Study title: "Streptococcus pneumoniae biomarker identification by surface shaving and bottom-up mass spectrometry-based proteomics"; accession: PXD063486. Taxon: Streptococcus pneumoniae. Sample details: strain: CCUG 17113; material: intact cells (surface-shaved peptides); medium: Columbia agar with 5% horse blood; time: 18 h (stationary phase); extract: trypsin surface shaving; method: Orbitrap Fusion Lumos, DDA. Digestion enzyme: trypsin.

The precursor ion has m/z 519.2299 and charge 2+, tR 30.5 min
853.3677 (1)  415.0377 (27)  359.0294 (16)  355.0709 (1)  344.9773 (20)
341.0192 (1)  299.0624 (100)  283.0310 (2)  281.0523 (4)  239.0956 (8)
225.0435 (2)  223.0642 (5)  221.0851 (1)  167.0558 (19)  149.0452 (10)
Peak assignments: y7 = 853.3677
ID: SPGFTDEER - 60% / something unlisted - 40%
Neutral mass: 1036.445 Da